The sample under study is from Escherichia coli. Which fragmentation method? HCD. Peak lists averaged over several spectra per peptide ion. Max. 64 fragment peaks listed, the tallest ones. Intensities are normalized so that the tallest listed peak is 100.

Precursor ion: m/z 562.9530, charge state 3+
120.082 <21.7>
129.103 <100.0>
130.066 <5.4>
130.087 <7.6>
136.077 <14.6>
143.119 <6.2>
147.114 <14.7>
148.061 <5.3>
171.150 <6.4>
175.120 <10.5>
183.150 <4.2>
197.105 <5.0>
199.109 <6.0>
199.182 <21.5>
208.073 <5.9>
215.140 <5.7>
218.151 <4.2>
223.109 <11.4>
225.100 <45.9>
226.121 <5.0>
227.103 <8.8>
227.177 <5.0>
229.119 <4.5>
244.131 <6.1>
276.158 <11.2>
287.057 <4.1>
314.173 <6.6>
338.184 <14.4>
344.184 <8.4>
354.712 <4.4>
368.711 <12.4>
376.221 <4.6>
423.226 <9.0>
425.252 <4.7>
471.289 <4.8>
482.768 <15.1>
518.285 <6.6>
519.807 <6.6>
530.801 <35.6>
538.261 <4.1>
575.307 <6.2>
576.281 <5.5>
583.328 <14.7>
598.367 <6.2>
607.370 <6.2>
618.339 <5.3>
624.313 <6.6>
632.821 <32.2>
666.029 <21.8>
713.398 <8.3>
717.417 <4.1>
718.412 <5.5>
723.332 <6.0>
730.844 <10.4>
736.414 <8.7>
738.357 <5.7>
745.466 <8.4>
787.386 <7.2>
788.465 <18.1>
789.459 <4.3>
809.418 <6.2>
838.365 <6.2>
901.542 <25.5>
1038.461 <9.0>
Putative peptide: LLSRHELDANDFKE
Confidence: very strong
Other candidates: -
Calculated mass: 1685.8373 Da; Explained intensity: 30%; Backbone bonds with an ion: 11 of 13; Protein match: Transcriptional regulatory protein GlrR (glrR, P0AFU4); Protein positions: 431-444; Species: Escherichia coli
Labelled peaks:
120.082 <21.7> imm F
129.103 <100.0> unassigned
130.066 <5.4> y2-NH3++
130.087 <7.6> unassigned
136.077 <14.6> unassigned
143.119 <6.2> unassigned
147.114 <14.7> unassigned
148.061 <5.3> y1
171.150 <6.4> unassigned
175.120 <10.5> unassigned
183.150 <4.2> unassigned
197.105 <5.0> unassigned
199.109 <6.0> unassigned
199.182 <21.5> a2
208.073 <5.9> unassigned
215.140 <5.7> unassigned
218.151 <4.2> unassigned
223.109 <11.4> unassigned
225.100 <45.9> unassigned
226.121 <5.0> unassigned
227.103 <8.8> unassigned
227.177 <5.0> b2
229.119 <4.5> unassigned
244.131 <6.1> unassigned
276.158 <11.2> y2
287.057 <4.1> unassigned
314.173 <6.6> unassigned
338.184 <14.4> unassigned
344.184 <8.4> unassigned
354.712 <4.4> unassigned
368.711 <12.4> b6++
376.221 <4.6> unassigned
423.226 <9.0> y3
425.252 <4.7> b7++
471.289 <4.8> unassigned
482.768 <15.1> b8++
518.285 <6.6> b9++
519.807 <6.6> unassigned
530.801 <35.6> unassigned
538.261 <4.1> y4
575.307 <6.2> b10++
576.281 <5.5> unassigned
583.328 <14.7> unassigned
598.367 <6.2> unassigned
607.370 <6.2> b5
618.339 <5.3> unassigned
624.313 <6.6> b11-NH3++
632.821 <32.2> b11++
666.029 <21.8> unassigned
713.398 <8.3> unassigned
717.417 <4.1> unassigned
718.412 <5.5> b6-H2O
723.332 <6.0> y6
730.844 <10.4> y12++
736.414 <8.7> b6
738.357 <5.7> unassigned
745.466 <8.4> unassigned
787.386 <7.2> y13++
788.465 <18.1> unassigned
789.459 <4.3> unassigned
809.418 <6.2> unassigned
838.365 <6.2> y7
901.542 <25.5> unassigned
1038.461 <9.0> unassigned